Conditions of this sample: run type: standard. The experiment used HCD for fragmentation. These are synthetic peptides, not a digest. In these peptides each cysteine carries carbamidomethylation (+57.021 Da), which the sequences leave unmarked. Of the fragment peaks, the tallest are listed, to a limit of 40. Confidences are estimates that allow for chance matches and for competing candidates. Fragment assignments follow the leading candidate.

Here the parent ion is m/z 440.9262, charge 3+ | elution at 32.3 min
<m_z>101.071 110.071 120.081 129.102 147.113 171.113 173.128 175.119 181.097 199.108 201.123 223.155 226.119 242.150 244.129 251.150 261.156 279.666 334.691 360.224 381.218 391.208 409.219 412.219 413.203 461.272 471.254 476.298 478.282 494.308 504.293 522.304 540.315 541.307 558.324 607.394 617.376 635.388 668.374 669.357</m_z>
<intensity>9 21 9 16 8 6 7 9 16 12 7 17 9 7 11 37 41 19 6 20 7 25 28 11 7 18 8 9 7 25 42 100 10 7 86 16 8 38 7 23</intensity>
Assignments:
ion	m/z
y1	147.113
y2	261.156
y3	360.224
y4	461.272
y5	558.324
y5++	279.666
b2	251.150
b4	409.219
b5	522.304
b6	635.388
y1-H2O	129.102
y2-NH3	244.129
y5-H2O	540.315
y6-H2O	668.374
y6-NH3	669.357
y6-H2O++	334.691
b4-H2O	391.208
b5-H2O	504.293
b6-H2O	617.376
a2	223.155
a5	494.308
a6	607.394
internal-LG	171.113
internal-TV-CO	173.128
internal-PT-H2O	181.097
internal-PT	199.108
internal-TV	201.123
internal-QP	226.119
internal-LQ	242.150
internal-PTVN	412.219
imm. Q	101.071
imm. H	110.071
Match: HLGTLLQPTVNK
P(correct): 99%
Chemical formula: C59H101N17O17
Calculated mass: 1319.7561 Da
Precursor neutral mass: 1319.757 Da